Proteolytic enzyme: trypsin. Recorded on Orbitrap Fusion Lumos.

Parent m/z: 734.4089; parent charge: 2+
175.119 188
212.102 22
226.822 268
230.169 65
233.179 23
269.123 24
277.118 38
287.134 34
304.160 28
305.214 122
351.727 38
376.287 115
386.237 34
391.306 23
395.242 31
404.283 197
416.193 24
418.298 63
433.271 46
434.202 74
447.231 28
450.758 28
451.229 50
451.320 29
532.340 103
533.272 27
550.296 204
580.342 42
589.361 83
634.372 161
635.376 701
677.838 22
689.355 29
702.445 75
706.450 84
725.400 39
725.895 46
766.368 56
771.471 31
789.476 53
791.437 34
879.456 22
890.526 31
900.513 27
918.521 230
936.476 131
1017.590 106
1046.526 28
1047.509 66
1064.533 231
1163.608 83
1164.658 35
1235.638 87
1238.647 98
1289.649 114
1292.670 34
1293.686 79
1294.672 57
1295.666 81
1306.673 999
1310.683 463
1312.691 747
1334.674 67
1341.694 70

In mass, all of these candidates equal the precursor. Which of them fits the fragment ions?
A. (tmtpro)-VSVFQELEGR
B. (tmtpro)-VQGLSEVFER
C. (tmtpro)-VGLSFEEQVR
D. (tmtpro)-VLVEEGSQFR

Answer: B
Number of matched b and y ions: 4 for A, 16 for B, 4 for C and 4 for D.

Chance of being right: 99%
Ions assigned:
ion	m/z
y1	175.12
y2-17	287.13
y2	304.16
intact tag	305.21
a1	376.29
b1	404.28
y3-17	434.20
y3	451.23
b2	532.34
y4-17	533.27
y4	550.30
b3	589.36
b4	702.45
p-18^2	725.40
p-17^2	725.90
y6	766.37
b5-18	771.47
b5	789.48
y7	879.46
a6	890.53
b6-18	900.51
b6	918.52
y8	936.48
b7	1017.59
y9-18	1046.53
y9-17	1047.51
y9	1064.53
b8	1164.66